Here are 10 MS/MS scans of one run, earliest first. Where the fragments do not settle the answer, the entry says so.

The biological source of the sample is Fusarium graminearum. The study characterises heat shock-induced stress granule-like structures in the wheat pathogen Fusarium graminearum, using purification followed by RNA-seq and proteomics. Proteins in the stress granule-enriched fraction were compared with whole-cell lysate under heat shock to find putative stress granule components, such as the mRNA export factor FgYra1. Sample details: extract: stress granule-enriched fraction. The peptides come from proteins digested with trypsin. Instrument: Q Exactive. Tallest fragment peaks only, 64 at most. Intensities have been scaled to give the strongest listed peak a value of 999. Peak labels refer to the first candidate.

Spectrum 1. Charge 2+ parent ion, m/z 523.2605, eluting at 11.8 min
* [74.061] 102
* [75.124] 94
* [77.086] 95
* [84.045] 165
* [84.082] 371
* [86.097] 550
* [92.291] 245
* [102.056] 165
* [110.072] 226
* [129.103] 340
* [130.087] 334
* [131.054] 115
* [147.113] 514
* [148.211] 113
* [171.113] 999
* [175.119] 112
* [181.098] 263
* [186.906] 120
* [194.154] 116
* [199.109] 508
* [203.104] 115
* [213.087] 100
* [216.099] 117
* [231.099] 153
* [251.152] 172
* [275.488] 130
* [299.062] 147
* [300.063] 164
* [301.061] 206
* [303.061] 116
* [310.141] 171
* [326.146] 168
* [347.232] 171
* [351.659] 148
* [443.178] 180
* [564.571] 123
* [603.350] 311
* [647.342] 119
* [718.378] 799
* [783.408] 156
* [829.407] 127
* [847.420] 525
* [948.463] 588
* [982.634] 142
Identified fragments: none made
Possible peptides: unidentified

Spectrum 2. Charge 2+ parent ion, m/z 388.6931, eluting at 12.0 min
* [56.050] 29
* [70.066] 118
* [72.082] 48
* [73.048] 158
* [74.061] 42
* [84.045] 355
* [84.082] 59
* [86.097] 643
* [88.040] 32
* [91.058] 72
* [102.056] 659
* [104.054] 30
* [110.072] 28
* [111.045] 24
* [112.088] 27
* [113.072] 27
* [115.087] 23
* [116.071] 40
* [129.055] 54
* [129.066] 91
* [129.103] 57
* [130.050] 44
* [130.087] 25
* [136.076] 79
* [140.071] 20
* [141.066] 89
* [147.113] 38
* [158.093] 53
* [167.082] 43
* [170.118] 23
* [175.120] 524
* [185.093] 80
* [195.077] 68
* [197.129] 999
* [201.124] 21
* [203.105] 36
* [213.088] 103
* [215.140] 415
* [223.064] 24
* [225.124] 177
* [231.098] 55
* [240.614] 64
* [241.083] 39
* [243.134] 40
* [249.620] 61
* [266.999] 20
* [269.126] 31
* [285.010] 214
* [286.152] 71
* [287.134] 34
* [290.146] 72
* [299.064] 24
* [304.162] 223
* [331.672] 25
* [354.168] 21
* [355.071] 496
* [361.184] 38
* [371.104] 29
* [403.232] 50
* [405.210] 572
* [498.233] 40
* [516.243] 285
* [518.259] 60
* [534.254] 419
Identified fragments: none made
Possible peptides: no confident match

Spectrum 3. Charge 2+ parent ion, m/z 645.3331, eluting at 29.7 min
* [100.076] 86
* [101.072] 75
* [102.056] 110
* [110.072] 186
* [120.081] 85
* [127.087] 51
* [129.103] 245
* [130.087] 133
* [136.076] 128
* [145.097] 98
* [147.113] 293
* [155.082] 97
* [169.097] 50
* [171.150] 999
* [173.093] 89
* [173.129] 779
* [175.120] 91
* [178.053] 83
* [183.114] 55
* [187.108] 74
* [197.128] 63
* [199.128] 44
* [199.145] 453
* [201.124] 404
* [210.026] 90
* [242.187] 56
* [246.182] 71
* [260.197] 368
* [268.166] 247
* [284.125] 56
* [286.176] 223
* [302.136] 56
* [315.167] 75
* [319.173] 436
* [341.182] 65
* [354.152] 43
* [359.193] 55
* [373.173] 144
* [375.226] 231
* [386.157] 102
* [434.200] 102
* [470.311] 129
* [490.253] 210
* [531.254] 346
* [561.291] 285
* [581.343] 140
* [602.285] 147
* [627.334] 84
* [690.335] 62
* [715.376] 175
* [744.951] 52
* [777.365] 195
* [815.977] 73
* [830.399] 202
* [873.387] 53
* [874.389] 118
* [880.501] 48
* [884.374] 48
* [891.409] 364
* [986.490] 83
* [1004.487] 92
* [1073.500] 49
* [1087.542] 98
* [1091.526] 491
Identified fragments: none made
Possible peptides: no confident match

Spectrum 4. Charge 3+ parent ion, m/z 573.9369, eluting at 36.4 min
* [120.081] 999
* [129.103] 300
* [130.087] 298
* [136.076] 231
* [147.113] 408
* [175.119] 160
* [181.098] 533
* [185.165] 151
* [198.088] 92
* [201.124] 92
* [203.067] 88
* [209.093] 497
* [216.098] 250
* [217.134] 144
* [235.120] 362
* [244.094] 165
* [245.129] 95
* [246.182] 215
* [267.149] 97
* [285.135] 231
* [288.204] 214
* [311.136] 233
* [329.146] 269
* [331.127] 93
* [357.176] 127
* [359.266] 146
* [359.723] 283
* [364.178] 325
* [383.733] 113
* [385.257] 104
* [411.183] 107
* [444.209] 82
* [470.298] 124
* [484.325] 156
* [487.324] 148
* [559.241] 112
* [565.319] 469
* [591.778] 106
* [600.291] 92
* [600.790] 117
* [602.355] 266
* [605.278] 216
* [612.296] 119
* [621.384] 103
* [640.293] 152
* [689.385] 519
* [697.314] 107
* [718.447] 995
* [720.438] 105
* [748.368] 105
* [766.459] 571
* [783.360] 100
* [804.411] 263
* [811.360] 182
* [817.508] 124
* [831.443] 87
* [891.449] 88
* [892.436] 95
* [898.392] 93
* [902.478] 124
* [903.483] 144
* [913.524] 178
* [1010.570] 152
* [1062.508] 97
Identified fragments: none made
Possible peptides: not identified

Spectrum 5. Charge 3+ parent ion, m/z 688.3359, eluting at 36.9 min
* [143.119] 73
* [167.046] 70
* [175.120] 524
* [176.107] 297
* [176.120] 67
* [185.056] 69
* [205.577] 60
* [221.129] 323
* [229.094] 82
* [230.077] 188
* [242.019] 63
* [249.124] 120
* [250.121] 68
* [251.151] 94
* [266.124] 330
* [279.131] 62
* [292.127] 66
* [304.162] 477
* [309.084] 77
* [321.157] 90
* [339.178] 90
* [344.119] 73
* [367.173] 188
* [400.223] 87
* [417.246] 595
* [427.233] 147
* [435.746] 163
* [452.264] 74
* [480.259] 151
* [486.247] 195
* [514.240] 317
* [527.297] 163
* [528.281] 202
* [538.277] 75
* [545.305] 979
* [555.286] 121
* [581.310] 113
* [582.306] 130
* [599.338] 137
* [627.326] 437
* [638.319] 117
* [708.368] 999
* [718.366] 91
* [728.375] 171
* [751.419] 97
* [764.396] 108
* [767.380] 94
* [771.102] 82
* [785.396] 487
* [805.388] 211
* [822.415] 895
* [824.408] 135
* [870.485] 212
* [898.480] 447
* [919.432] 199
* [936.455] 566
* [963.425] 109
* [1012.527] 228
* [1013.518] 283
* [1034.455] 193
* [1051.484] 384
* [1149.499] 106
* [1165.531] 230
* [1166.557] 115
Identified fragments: none made
Possible peptides: unassigned

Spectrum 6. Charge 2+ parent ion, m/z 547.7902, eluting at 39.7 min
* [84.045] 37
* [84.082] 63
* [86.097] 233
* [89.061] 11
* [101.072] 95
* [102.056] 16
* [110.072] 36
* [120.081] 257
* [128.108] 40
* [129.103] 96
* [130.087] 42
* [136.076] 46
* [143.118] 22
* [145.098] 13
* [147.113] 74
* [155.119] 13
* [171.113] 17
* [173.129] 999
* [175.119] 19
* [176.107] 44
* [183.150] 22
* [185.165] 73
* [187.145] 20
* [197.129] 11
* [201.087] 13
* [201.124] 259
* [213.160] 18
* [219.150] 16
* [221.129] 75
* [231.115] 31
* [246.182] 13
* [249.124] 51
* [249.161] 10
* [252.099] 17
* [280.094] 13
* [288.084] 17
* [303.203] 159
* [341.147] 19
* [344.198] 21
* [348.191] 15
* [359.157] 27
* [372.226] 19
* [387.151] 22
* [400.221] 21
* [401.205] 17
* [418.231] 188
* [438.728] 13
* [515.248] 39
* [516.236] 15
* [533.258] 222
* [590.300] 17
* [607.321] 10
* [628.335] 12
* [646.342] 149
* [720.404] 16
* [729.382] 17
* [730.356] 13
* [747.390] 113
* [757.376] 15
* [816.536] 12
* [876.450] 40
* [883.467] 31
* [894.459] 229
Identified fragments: none made
Possible peptides: unknown

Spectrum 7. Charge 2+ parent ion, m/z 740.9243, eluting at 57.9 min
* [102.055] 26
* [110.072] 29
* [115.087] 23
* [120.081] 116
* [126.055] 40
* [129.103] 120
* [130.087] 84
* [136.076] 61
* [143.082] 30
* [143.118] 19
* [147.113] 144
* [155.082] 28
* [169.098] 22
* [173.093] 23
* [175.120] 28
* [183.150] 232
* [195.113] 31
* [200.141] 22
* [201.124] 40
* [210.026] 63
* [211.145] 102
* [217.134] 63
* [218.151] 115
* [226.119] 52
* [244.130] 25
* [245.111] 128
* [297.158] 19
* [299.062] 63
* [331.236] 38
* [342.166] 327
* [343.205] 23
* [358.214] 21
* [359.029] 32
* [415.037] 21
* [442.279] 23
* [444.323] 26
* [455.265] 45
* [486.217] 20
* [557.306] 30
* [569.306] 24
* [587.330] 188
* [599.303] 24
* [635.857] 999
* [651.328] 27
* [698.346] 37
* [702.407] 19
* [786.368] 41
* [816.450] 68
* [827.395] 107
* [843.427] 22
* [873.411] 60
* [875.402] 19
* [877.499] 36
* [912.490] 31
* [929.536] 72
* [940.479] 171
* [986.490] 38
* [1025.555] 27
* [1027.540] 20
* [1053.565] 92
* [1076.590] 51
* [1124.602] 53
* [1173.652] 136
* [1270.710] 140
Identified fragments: none made
Possible peptides: none found

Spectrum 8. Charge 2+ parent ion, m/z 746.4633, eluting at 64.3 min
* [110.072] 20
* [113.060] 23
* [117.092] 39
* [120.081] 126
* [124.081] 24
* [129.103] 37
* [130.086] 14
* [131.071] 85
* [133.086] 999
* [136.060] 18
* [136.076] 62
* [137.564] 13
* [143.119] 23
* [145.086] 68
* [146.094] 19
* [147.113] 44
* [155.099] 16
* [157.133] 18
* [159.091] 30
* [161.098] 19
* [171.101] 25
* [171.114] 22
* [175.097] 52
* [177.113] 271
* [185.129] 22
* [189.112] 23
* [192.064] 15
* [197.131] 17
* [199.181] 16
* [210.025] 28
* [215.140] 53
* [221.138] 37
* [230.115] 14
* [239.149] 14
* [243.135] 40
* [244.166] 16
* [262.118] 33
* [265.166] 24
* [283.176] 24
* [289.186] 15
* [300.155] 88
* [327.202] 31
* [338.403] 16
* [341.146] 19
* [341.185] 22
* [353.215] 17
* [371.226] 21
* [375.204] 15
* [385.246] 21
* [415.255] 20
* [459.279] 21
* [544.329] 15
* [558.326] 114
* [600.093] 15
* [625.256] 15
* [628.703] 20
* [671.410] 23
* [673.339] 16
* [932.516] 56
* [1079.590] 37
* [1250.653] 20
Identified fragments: y4 at 544.329, y7 2+ +LFL at 459.279, b5-NH3 at 558.326, b6-NH3 at 671.410, immonium F at 120.081
Possible peptides:
#1 KIVSFLFLNVRR: about even, 45%
Probable second peptide in the scan: LEGLFNFLPATAAK [z=2] - y1 at 147.113, b2 at 243.135, y3 at 289.186, b3 at 300.155, y9 at 932.516, y10 at 1079.590

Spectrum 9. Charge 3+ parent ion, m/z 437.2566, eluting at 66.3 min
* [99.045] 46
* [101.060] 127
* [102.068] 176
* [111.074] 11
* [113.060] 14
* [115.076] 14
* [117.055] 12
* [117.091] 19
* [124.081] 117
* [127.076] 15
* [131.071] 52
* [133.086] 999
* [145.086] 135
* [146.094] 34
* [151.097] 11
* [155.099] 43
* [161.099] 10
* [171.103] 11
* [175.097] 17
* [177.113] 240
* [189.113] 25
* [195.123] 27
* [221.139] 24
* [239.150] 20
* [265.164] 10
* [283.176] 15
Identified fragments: none made
Possible peptides: no confident match

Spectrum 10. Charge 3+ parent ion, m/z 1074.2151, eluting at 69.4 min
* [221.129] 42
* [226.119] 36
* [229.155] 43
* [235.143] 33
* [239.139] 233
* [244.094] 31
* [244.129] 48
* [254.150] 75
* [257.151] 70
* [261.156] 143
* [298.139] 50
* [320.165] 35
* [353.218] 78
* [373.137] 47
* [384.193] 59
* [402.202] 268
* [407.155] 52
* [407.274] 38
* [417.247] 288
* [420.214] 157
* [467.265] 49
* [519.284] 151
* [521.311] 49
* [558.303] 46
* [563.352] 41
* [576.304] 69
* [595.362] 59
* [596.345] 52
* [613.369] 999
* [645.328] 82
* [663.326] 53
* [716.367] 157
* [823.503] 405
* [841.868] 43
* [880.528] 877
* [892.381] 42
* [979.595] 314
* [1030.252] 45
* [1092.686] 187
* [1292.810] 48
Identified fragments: none made
Possible peptides: unidentified